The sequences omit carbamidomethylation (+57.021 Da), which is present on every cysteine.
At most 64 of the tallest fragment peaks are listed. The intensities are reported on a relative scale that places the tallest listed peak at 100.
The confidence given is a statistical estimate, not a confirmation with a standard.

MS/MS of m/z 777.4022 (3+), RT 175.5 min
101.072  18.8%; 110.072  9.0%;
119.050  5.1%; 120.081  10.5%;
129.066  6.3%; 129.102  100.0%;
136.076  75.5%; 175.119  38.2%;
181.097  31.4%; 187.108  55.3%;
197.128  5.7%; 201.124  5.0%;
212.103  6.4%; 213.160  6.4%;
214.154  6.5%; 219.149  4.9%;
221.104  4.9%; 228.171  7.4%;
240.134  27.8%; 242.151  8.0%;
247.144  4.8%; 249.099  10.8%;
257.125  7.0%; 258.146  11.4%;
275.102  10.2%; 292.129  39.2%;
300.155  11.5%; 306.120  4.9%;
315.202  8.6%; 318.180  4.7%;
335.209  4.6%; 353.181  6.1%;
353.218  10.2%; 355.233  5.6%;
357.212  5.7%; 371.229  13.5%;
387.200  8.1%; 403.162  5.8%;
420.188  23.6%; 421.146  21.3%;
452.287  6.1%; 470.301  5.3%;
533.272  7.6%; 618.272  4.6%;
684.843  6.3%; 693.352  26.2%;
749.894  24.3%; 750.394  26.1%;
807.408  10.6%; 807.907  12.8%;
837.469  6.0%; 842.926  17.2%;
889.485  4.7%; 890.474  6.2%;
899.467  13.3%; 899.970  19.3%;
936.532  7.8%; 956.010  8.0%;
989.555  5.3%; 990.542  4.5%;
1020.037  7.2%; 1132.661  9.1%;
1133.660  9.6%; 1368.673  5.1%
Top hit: YQQLLADLPGGACTVTVRPDR
Certainty: 0.90
Modifications: only the fixed ones
Calculated mass: 2329.1849 Da
Bonds covered: 9 of 20
Protein match: DegT/DnrJ/EryC1/StrS aminotransferase family protein (L490_5011, A0ABR4RGA7)
Protein positions: 258-278
Annotated peaks: y1 175.119, y3 387.200, y13 2+ 693.352, y14 2+ 749.894, y15 2+ 807.408, y16 2+ 842.926, y17 2+ 899.467, y18 2+ 956.010, y19 2+ 1020.037, b2 292.129, b3 420.188, b4 533.272, y13-NH3 1368.673, y13-NH3 2+ 684.843, b2-NH3 275.102, b3-NH3 403.162, PGG internal 212.103, LAD internal 300.155, QLL internal 355.233, immonium Q 101.072, immonium Y 136.076, y14 2+ isotope 750.394, y15 2+ isotope 807.907, y17 2+ isotope 899.970

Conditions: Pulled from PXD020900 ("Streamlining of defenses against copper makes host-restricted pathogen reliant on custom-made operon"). Species: Bordetella bronchiseptica. Sample details: material: cells; medium: Stainer-Scholte medium. Enzymatic digestion was performed using trypsin. Spectrometer: Q Exactive.